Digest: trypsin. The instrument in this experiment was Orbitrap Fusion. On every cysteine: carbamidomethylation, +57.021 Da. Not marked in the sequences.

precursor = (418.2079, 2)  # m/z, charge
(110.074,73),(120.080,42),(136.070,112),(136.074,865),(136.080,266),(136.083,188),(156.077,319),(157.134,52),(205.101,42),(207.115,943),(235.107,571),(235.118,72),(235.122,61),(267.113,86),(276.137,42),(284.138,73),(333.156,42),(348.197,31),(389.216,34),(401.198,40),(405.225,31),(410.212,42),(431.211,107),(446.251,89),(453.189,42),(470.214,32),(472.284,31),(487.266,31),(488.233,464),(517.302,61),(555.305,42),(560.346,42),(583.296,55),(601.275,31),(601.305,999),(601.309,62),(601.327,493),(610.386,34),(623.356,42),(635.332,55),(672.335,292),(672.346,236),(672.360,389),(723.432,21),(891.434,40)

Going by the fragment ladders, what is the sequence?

In neutral form, the 2+ precursor at m/z 418.2079 has a mass of 834.401 Da.

y ladder, starting at 19.018 for water plus a proton, read from the C-terminus:
y1 156.077: +137.059 = H
y2 284.138: +128.061 = Q
y3 431.211: +147.073 = F
y4 488.233: +57.022 = G
y5 601.309: +113.076 = L/I
y6 672.346: +71.037 = A
From the last y ion to the intact peptide (MH+): 163.06 = Y

For the b series, read from the N-terminus and start from a proton (1.007):
b2 235.107: +234.100 = tentatively A + Y, or F + S, or H + P, order unknown
b3 348.197: +113.090 = L/I

It matches YALGFQH, which is 834.402 Da by calculation. These steps cannot tell L from I.

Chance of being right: 99%
Fragment assignments: 110.074 immonium H, 120.080 immonium F, 136.074 immonium Y, 156.077 y_1+, 207.115 a_2+, 235.107 b_2+, 267.113 y_2-NH3+, 276.137 int. FQ, 284.138 y_2+, 333.156 int. GFQ, 348.197 b_3+, 431.211 y_3+, 470.214 y_4-H2O+, 488.233 y_4+, 601.309 y_5+, 672.346 y_6+